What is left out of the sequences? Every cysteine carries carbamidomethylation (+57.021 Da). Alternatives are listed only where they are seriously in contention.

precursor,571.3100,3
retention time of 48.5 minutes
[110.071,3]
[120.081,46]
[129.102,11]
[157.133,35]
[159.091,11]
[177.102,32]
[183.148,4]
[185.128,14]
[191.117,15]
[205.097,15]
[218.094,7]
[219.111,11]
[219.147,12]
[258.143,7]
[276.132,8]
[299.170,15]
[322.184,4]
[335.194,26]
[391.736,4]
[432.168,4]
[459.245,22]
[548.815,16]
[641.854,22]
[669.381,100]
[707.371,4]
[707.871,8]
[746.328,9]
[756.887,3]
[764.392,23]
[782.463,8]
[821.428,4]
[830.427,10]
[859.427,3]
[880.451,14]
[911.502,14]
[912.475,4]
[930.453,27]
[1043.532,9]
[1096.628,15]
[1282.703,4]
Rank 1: ALNMWGKEIPLHFR (confidence 99%)
Modified residues: none
Theoretical neutral mass: 1710.9028 Da
Share of listed intensity explained: 72%
Bonds covered: 9 of 13
Source protein: Matrilysin (MMP7, P09237)
Protein positions: 132-145
Organism: Homo sapiens
Measured neutral mass: 1710.908 Da
Residues the ladder does not order: A1-L2, G6-K7, P10-L11, F13-R14
Peaks accounted for:
- imm(H), 110.071
- imm(F), 120.081
- a_2, 157.133
- imm(W), 159.091
- b_2, 185.128
- KE internal, 258.143
- b_3, 299.170
- y_2, 322.184
- y_5^2, 335.194
- y_6^2, 391.736
- NMW internal, 432.168
- y_3, 459.245
- y_9^2, 548.815
- y_10^2, 641.854
- y_5, 669.381
- y_11^2, 707.371
- y_12^2, 764.392
- y_6, 782.463
- y_7, 911.502
- b_8, 930.453
- b_9, 1043.532
- y_9, 1096.628
- y_10, 1282.703

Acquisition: The sample was obtained from Homo sapiens. The protein sample was treated with trypsin for digestion. The data were collected using HCD fragmentation.